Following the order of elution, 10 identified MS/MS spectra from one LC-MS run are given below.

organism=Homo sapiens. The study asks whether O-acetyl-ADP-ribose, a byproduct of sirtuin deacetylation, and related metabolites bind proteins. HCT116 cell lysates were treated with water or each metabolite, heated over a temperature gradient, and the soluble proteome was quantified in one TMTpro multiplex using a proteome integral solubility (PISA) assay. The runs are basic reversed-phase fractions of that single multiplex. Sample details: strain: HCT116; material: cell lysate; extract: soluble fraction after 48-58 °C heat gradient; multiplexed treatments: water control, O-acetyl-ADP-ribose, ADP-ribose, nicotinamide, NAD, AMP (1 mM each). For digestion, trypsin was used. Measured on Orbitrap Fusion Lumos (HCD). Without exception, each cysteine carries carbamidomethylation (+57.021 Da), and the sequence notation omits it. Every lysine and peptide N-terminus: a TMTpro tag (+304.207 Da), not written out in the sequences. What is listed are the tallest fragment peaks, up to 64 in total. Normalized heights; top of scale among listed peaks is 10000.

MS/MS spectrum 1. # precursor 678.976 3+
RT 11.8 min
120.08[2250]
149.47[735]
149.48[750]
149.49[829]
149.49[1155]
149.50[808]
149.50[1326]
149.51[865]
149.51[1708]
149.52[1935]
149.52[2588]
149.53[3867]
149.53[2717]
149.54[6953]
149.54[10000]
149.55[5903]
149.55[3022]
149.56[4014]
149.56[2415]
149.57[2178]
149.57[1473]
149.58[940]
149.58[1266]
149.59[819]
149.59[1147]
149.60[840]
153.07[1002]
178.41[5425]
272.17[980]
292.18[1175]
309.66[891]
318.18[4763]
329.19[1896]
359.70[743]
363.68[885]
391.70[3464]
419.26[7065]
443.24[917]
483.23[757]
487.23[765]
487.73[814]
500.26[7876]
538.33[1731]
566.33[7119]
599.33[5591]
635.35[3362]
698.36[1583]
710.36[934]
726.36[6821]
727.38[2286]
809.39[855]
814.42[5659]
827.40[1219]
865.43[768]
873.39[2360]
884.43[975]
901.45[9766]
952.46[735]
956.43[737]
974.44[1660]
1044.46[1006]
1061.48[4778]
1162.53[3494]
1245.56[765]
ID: NFCM[+15.9949]TCSSQVGNGPR
ID confidence: high
Other possibilities: none
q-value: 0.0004 | Source protein: E3 ubiquitin-protein ligase rififylin (RFFL, Q8WZ73) | Neutral mass: 2033.906 Da | Order not fixed by the main ion series: P14-R15
Identified fragments: y2 +PR 272.17, y3 +G 329.19, y4 +N 443.24, y5 +G 500.26, y6 +V 599.33, y7 +Q 727.38, y8 +S 814.42, y9 +S 901.45, y10 +C 1061.48, y11 +T 1162.53, b1 +N 419.26, b2 +F 566.33, b3 +C 726.36, b4 +M[+15.9949] 873.39, b5 +T 974.44, y5-NH3 483.23, y7-NH3 710.36, y9-NH3 884.43, y10-NH3 1044.46, y12-CH4SO 1245.56, b4-CH4SO 809.39, b5-H2O 956.43, a2 538.33, a3 698.36, imm F 120.08

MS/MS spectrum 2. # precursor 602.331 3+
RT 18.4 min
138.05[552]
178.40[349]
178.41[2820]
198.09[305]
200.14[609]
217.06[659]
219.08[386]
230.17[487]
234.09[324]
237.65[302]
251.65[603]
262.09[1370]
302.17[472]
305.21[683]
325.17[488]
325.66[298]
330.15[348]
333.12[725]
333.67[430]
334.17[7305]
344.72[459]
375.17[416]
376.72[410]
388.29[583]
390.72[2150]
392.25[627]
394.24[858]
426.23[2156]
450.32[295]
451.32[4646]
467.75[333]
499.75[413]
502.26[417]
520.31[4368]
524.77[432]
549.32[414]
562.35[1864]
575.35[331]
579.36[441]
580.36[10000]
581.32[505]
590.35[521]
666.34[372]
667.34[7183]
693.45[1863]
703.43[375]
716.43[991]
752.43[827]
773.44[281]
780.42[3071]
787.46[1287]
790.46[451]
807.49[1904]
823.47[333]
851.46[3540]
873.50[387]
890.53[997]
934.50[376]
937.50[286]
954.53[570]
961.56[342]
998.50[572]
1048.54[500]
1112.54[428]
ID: SQM[+15.9949]LAM[+15.9949]NIEK
ID confidence: high
Other possibilities: none
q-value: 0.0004 | Source protein: Eukaryotic translation initiation factor 3 subunit E (EIF3E, P60228) | Neutral mass: 1803.971 Da | Order not fixed by the main ion series: none
Identified fragments: y1 +K 451.32, y2 +E 580.36, y3 +I 693.45, y4 +N 807.49, y5 +M[+15.9949] 954.53, b1 +S 392.25, b2 +Q 520.31, b3 +M[+15.9949] 667.34, b4 +L 780.42, b5 +A 851.46, b6 +M[+15.9949] 998.50, b7 +N 1112.54, y2-H2O 562.35, y4-NH3 790.46, y5-CH4SO 890.53, y5-NH3 937.50, y6-CH4SO 961.56, b4-CH4SO 716.43, b5-CH4SO 787.46, b6-CH4SO 934.50, b7-CH4SO 1048.54, a4 752.43, a5 823.47, internal AM[+15.9949] 219.08, internal M[+15.9949]N-CO 234.09, internal M[+15.9949]N 262.09, internal AM[+15.9949]N 333.12, internal M[+15.9949]NI 375.17, tag ion 305.21

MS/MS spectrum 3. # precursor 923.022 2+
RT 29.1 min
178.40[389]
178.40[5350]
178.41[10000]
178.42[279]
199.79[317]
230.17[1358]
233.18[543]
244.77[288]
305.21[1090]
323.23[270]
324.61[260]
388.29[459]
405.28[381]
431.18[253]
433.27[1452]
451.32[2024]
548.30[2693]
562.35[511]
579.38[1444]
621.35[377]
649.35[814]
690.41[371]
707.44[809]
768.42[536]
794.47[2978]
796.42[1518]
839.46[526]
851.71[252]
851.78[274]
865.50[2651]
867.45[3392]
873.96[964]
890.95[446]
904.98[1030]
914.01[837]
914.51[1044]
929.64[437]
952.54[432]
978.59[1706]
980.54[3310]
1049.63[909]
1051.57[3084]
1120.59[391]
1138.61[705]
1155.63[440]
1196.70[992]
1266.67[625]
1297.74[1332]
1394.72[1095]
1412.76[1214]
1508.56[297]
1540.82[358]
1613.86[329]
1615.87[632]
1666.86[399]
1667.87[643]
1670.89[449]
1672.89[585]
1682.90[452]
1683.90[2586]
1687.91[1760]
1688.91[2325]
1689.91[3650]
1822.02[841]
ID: QDTFALASQQK
ID confidence: high
Other possibilities: none
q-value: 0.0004 | Source protein: 3-ketoacyl-CoA thiolase, peroxisomal (ACAA1, P09110) | Neutral mass: 1844.029 Da | Order not fixed by the main ion series: none
Identified fragments: y1 +K 451.32, y2 +Q 579.38, y3 +Q 707.44, y4 +S 794.47, y5 +A 865.50, y6 +L 978.59, y7 +A 1049.63, y8 +F 1196.70, y9 +T 1297.74, y10 +D 1412.76, b1 +Q 433.27, b2 +D 548.30, b3 +T 649.35, b4 +F 796.42, b5 +A 867.45, b6 +L 980.54, b7 +A 1051.57, b8 +S 1138.61, b9 +Q 1266.67, b10 +Q 1394.72, y2-NH3 562.35, y3-NH3 690.41, b8-H2O 1120.59, a1 405.28, a3 621.35, a4 768.42, a5 839.46, a6 952.54, p-H2O²⁺ 914.01, p-NH3²⁺ 914.51, tag ion 305.21

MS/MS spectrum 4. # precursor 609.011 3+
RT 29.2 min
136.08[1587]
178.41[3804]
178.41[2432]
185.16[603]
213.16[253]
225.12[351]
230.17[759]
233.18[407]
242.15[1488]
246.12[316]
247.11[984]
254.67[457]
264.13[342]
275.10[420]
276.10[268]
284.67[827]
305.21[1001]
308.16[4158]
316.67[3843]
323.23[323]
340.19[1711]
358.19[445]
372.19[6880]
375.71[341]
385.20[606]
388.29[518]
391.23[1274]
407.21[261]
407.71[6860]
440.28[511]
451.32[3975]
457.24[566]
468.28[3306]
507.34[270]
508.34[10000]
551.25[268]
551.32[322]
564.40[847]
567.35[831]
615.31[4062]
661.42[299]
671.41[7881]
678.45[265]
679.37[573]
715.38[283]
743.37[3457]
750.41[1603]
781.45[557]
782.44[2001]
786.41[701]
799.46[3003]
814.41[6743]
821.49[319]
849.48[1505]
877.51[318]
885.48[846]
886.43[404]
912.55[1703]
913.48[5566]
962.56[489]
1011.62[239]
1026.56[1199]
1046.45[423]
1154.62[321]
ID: YM[+15.9949]QAVIQYGK
ID confidence: high
Other possibilities: none
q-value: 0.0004 | Source protein: Peptidyl-prolyl cis-trans isomerase FKBP5 (FKBP5, Q13451) | Neutral mass: 1824.011 Da | Order not fixed by the main ion series: none
Identified fragments: y1 +K 451.32, y2 +G 508.34, y2²⁺ 254.67, y3 +Y 671.41, y4 +Q 799.46, y5 +I 912.55, y6 +V 1011.62, y9²⁺ +M[+15.9949]QA 679.37, b1 +Y 468.28, b2 +M[+15.9949] 615.31, b3 +Q 743.37, b4 +A 814.41, b5 +V 913.48, b6 +I 1026.56, b7 +Q 1154.62, y4-H2O 781.45, y4-NH3 782.44, b2-CH4SO 551.32, b4-CH4SO 750.41, b5-CH4SO 849.48, b6-CH4SO 962.56, a1 440.28, a3 715.38, a4 786.41, a5 885.48, internal VI-CO 185.16, internal VI 213.16, internal IQ 242.15, internal M[+15.9949]Q 276.10, imm Y 136.08, tag ion 305.21

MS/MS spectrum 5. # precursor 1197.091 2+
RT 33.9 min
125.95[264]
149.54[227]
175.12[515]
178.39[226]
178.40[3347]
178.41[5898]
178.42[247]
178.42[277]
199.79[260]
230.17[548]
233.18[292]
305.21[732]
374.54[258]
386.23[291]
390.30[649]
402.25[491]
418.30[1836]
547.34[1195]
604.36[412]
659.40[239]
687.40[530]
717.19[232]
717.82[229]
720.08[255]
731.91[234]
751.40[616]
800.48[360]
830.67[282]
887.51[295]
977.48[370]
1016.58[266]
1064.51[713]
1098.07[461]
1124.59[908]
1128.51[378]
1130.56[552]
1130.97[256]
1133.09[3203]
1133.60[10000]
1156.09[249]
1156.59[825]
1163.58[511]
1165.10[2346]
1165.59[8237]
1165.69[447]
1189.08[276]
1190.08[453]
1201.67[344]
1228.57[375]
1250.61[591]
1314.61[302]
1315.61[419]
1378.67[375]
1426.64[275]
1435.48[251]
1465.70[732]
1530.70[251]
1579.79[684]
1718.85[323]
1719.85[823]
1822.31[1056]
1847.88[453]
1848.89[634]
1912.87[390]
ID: LEGM[+15.9949]LSQSVSSQYNM[+15.9949]AGVR
ID confidence: fairly high
Other possibilities: none
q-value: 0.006 | Source protein: Methylosome subunit pICln (CLNS1A, P54105) | Neutral mass: 2392.167 Da | Order not fixed by the main ion series: L5-Q7, S8-V9, S10-M15, A16-V18
Identified fragments: y1 +R 175.12, y4 +AGV 402.25, y10 1128.51, y12 +SV 1314.61, b1 +L 418.30, b2 +E 547.34, b3 +G 604.36, b4 +M[+15.9949] 751.40, y9-CH4SO 977.48, y10-CH4SO 1064.51, y11-CH4SO 1163.58, y12-CH4SO 1250.61, y13-CH4SO 1378.67, y14-CH4SO 1465.70, b4-CH4SO 687.40, b5-CH4SO 800.48, b6-CH4SO 887.51, b9-CH4SO 1201.67, a1 390.30, p-CH4SO²⁺ 1165.10, tag ion 305.21, y12 iso1 1315.61

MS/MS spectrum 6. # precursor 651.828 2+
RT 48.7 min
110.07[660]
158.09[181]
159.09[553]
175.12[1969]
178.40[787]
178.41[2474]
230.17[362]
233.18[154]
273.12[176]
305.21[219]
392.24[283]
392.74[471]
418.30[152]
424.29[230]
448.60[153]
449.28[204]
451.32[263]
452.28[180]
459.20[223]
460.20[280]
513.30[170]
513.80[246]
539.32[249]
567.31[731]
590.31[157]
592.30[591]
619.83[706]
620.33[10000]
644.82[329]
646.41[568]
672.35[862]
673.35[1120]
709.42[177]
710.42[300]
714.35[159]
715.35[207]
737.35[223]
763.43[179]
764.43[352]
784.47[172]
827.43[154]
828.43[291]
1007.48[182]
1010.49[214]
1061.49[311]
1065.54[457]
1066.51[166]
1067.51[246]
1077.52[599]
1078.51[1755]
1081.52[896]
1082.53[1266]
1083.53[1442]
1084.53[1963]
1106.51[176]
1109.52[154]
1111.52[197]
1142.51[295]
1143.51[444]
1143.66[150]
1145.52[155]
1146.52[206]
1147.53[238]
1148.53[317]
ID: FDM[+15.9949]IWDR
ID confidence: fairly high
Other possibilities: none
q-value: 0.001 | Source protein: Thiopurine S-methyltransferase (TPMT, P51580) | Neutral mass: 1301.641 Da | Order not fixed by the main ion series: W5-D6
Identified fragments: y1 +R 175.12, b1 +F 452.28, b2 +D 567.31, b3 +M[+15.9949] 714.35, b4 +I 827.43, y1-NH3 158.09, y2-NH3 273.12, y3-NH3 459.20, y5-CH4SO 672.35, b4-CH4SO 763.43, a1 424.29, a2 539.32, p-CH4SO²⁺ 619.83, imm W 159.09, tag ion 305.21

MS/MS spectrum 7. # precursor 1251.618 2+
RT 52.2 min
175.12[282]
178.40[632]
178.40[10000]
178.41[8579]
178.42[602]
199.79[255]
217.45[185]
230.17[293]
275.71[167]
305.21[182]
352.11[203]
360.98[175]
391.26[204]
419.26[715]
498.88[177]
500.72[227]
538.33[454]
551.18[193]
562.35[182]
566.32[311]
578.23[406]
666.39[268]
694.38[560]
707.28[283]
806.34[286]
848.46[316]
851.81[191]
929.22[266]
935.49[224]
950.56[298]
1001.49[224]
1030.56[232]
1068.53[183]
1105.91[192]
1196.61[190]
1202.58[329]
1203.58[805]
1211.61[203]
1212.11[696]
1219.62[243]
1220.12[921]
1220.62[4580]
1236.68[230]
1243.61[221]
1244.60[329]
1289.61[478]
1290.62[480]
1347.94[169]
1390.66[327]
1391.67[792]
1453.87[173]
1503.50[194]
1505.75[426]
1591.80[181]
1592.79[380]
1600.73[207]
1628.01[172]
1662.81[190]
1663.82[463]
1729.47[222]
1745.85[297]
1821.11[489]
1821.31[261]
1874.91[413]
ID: NFQM[+15.9949]ASITSPSLVVECGGER
ID confidence: fairly high
Other possibilities: none
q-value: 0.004 | Source protein: Myoferlin (MYOF, Q9NZM1) | Neutral mass: 2501.221 Da | Order not fixed by the main ion series: M4-I7, P10-V13, C16-E19
Identified fragments: y1 +R 175.12, y5 578.23, y6 +E 707.28, y7 +V 806.34, y11 1202.58, y12 +S 1289.61, y13 +T 1390.66, b1 +N 419.26, b2 +F 566.32, b3 +Q 694.38, b5-CH4SO 848.46, b6-CH4SO 935.49, a1 391.26, a2 538.33, a3 666.39, p-CH4SO²⁺ 1219.62, tag ion 305.21, y12 iso1 1290.62

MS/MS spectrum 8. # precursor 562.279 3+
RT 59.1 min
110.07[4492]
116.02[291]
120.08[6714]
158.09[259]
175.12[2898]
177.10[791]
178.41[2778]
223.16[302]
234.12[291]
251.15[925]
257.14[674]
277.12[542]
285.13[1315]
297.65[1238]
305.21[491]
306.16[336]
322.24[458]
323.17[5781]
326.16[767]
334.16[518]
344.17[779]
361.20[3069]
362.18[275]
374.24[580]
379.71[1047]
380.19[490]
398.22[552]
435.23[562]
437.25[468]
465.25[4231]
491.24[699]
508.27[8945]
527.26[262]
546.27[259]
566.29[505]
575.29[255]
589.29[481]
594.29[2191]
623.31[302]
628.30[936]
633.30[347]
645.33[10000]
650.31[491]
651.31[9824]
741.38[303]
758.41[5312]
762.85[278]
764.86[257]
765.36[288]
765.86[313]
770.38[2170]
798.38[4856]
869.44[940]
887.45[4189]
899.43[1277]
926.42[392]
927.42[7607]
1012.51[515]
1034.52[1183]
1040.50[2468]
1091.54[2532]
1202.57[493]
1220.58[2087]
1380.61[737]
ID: CEGFELHFWR
ID confidence: high
Other possibilities: none
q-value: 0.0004 | Source protein: Testin (TES, Q9UGI8) | Neutral mass: 1683.815 Da | Order not fixed by the main ion series: none
Identified fragments: y1 +R 175.12, y2 +W 361.20, y3 +F 508.27, y4 +H 645.33, y4²⁺ 323.17, y5 +L 758.41, y5²⁺ 379.71, y6 +E 887.45, y7 +F 1034.52, y8 +G 1091.54, y8²⁺ 546.27, y9 +E 1220.58, b1 +C 465.25, b2 +E 594.29, b3 +G 651.31, b4 +F 798.38, b5 +E 927.42, b6 +L 1040.50, b7²⁺ +H 589.29, y1-NH3 158.09, y2-NH3 344.17, y3-NH3 491.24, y4-NH3 628.30, y5-NH3 741.38, y6-H2O 869.44, y6-H2O²⁺ 435.23, y9-H2O 1202.57, b3-H2O 633.30, a1 437.25, a2 566.29, a3 623.31, a4 770.38, a5 899.43, a6 1012.51, internal LH-CO 223.16, internal LH 251.15, internal HF-CO 257.14, internal FE 277.12, internal HF 285.13, internal FW-CO 306.16, internal FW 334.16, internal ELH-H2O 362.18, internal ELH 380.19, internal LHF 398.22, internal FELH 527.26, imm H 110.07, imm F 120.08, tag ion 305.21

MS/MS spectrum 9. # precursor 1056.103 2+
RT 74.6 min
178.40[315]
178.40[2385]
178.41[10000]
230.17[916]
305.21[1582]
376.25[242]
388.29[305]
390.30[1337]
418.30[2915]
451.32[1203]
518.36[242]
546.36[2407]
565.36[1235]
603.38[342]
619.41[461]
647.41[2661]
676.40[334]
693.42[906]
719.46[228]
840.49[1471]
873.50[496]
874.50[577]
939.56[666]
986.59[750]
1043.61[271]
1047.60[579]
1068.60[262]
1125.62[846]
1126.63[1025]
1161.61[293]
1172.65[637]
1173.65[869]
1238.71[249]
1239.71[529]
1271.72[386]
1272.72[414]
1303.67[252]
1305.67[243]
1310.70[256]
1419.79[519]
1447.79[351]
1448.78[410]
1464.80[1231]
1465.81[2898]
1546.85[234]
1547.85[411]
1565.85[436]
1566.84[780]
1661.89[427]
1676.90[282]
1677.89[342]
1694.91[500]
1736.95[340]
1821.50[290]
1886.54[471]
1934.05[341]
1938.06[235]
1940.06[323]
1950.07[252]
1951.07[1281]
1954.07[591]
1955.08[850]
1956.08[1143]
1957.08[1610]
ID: IQTPELGEVFQNK
ID confidence: high
Other possibilities: none
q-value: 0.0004 | Source protein: Transport and Golgi organization protein 1 homolog (MIA3, Q5JRA6) | Neutral mass: 2110.191 Da | Order not fixed by the main ion series: P4-E5
Identified fragments: y1 +K 451.32, y2 +N 565.36, y3 +Q 693.42, y4 +F 840.49, y5 +V 939.56, y6 +E 1068.60, y7 +G 1125.62, y8 +L 1238.71, y10 +PE 1464.80, y11 +T 1565.85, b1 +I 418.30, b2 +Q 546.36, b3 +T 647.41, b5 +PE 873.50, b6 +L 986.59, b7 +G 1043.61, b8 +E 1172.65, b9 +V 1271.72, b11 +FQ 1546.85, y3-NH3 676.40, y10-NH3 1447.79, y11-H2O 1547.85, a1 390.30, a2 518.36, a3 619.41, tag ion 305.21, y7 iso1 1126.63, b8 iso1 1173.65, b9 iso1 1272.72, y11 iso1 1566.84

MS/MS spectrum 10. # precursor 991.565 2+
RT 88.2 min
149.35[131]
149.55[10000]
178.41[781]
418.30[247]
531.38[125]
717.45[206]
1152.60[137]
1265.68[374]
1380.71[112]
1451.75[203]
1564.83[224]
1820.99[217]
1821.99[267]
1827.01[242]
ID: LIADLGSTSITNLGFR
ID confidence: fairly high
Other possibilities: none
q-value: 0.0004 | Source protein: Protein FAM3C (FAM3C, Q92520) | Neutral mass: 1981.115 Da | Order not fixed by the main ion series: G6-R16
Identified fragments: y11 1152.60, y12 +L 1265.68, y13 +D 1380.71, y14 +A 1451.75, y15 +I 1564.83, b1 +L 418.30, b2 +I 531.38, b4 +AD 717.45